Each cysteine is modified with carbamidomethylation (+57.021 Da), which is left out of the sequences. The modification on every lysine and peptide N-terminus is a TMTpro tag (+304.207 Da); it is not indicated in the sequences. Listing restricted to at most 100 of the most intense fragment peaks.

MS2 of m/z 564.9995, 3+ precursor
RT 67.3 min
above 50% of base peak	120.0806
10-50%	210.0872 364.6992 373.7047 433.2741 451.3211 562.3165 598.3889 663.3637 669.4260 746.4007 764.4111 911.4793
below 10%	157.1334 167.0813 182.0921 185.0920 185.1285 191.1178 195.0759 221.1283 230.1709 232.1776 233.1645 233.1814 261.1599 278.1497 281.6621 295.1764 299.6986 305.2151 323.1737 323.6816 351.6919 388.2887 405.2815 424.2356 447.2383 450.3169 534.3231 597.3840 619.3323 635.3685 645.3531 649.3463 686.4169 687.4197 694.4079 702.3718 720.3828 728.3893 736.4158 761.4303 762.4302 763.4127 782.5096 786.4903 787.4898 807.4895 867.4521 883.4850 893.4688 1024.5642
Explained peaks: 120.0806 [imm F], 157.1334 [int LA-CO], 185.1285 [int LA], 233.1645 [int FL-CO], 261.1599 [int FL], 299.6986 [y2++], 305.2151 [tag ion], 405.2815 [a1], 433.2741 [b1], 451.3211 [y1], 534.3231 [a2], 562.3165 [b2], 598.3889 [y2], 635.3685 [a3], 645.3531 [b3-H2O], 663.3637 [b3], 669.4260 [y3], 736.4158 [a4], 746.4007 [b4-H2O], 764.4111 [b4], 782.5096 [y4], 883.4850 [a5], 893.4688 [b5-H2O], 911.4793 [b5], 1024.5642 [b6]
Proposed peptides:
- QETTFLAFK: 99%
Cleavages seen: 8 of 8
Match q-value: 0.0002
Protein match: Integrator complex subunit 12 (INTS12, Q96CB8)
Precursor neutral mass: 1691.977 Da
Stretches of unproven order: none

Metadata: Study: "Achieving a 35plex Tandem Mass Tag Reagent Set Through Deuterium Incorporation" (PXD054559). Organism(s): Homo sapiens. Sample details: material: cells. Enzyme: trypsin. Tandem mass spectra were obtained by HCD.